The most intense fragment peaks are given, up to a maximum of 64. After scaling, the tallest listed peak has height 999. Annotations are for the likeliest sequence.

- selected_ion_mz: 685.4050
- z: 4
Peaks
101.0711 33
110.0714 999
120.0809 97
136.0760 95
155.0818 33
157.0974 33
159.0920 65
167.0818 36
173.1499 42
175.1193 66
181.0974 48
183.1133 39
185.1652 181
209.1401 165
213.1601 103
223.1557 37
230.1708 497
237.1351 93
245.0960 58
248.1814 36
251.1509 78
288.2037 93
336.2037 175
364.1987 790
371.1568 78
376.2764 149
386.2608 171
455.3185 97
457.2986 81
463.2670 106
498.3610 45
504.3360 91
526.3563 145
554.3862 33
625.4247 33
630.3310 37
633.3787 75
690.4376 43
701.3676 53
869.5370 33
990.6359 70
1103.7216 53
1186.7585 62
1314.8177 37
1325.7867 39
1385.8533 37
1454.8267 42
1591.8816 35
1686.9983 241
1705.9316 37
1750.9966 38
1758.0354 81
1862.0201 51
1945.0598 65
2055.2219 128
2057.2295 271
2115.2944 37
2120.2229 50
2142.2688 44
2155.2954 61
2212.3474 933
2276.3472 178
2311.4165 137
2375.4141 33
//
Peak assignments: 110.0714 [imm H], 2212.3474 [y15-CH4SO], 364.1987 [b3], 230.1708 [whole tag], 1686.9983 [y12-CH4SO], 2276.3472 [y15], 336.2037 [a3], 376.2764 [y1], 526.3563 [int(PK[TMT6plex]A)], 2311.4165 [y16-CH4SO], 463.2670 [b4], 120.0809 [imm F], 504.3360 [y3], 1758.0354 [y13-CH4SO], 633.3787 [y4], 990.6359 [y5], 1186.7585 [y7-CH4SO], 1103.7216 [y6], 1750.9966 [y12], 1314.8177 [y8-CH4SO], 1385.8533 [y9-CH4SO], 2115.2944 [y14-CH4SO], 554.3862 [int(VPK[TMT6plex])], 625.4247 [int(VPK[TMT6plex]A)], 2375.4141 [y16], 101.0711 [imm Q]
Proposed sequence: [Acetyl]-ALHVPK[TMT6plex]APGFAQM[Oxidation]LK[TMT6plex]EGAK[TMT6plex], probability 0.90
Modified residues: acetylation on the N-terminus, a TMT 6/10/11-plex tag on K6, oxidation on M13, a TMT 6/10/11-plex tag on K15 and a TMT 6/10/11-plex tag on K19 | Formula: C117[13C]12H211N28[15N]3O31S | Error: -0.5 ppm | Matched intensity: 65% | Bond coverage: 8 of 18 | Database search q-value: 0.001 | From protein: T-complex protein 1 subunit theta (CCT8, P50990) | Species: Homo sapiens | Measured neutral mass: 2737.591 Da

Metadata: The sample was taken from Homo sapiens. Recorded for this sample: strain: iPSC line with NKX2-1 GFP and SFTPC tdTomato reporters; material: iPSC-derived alveolar epithelial type 2 cells; genotype: doxycycline-inducible KRAS G12D in AAVS1; extract: whole proteome; tmt mix: doxycycline vs vehicle. The protease used was trypsin. The mass spectrometer was Q Exactive HF-X. Multiply charged fragments may be listed at their singly charged m/z, since the data were charge-deconvoluted.